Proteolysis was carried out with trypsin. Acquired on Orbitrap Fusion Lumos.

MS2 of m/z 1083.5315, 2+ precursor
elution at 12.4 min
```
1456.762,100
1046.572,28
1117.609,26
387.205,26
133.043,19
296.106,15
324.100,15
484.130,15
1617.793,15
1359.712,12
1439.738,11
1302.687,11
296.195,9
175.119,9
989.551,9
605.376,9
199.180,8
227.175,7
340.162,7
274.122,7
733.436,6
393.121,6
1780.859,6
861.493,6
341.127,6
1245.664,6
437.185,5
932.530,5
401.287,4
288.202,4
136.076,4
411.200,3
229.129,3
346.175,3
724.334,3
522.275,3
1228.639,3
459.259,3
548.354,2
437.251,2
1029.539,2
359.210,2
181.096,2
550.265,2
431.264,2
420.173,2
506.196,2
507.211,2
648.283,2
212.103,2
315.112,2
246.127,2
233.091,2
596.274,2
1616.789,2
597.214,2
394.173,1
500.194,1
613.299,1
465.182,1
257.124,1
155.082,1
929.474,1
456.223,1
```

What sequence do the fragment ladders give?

The precursor, m/z 1083.5315 with charge state 2+, has neutral mass 2165.048 Da.

y series read C-terminus first; origin at water plus a proton (19.018):
y1 175.119: +156.101 = R
y2 288.202: +113.083 = L/I
y3 401.287: +113.085 = L/I
y4 548.354: +147.067 = F
y5 605.376: +57.022 = G
y6 733.436: +128.060 = Q
y7 861.493: +128.057 = Q
y8 932.530: +71.037 = A
y9 989.551: +57.021 = G
y10 1046.572: +57.021 = G
y11 1117.609: +71.037 = A
y12 1245.664: +128.055 = Q
y13 1302.687: +57.023 = G
y14 1359.712: +57.025 = G
y15 1456.762: +97.050 = P
y16 1616.789: +160.027 = C(+57.02)
Going from the last y ion to the whole peptide (MH+): 549.27 = a gap of unknown composition

Take a proton (1.007) as the start and read the b series from the N-terminus:
b2 227.175: +226.168 = tentatively L/I + L/I
b3 387.205: +160.030 = C(+57.02)
b4 550.265: +163.060 = Y

Result: <gap 226.168>C[+57.0215]YC[+57.0215]PGGQAGGAQQGFLLR, incomplete where a mass is shown. L is written for L/I.

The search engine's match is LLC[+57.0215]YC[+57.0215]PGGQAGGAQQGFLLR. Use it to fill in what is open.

226.168 = LL (calculated 226.168)
Total: 2165.051 Da calculated, 2165.048 Da from the precursor.

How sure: 0.99
Fragment matches: Imm-C(cam) = 133.04, Imm-Y = 136.08, int PG = 155.08, y1 = 175.12, a2 = 199.18, int PGG = 212.10, b2 = 227.18, int QQ-CO = 229.13, int LC[+57.0215]-CO = 246.13, int QQ = 257.12, int LC[+57.0215] = 274.12, y2 = 288.20, int C[+57.0215]Y-CO = 296.11, int C[+57.0215]PG = 315.11, int C[+57.0215]Y = 324.10, int PGGQ = 340.16, a3 = 359.21, b3 = 387.21, y3 = 401.29, int PGGQA = 411.20, int GFLL = 431.26, int LC[+57.0215]Y = 437.19, int C[+57.0215]YC[+57.0215] = 484.13, a4 = 522.28, y4 = 548.35, b4 = 550.27, int LC[+57.0215]YC[+57.0215] = 597.21, y5 = 605.38, y6 = 733.44, y7 = 861.49, y8 = 932.53, y9 = 989.55, y10-NH3 = 1029.54, y10 = 1046.57, y11 = 1117.61, y12-NH3 = 1228.64, y12 = 1245.66, y13 = 1302.69, y14 = 1359.71, y15-NH3 = 1439.74, y15 = 1456.76, y16 = 1616.79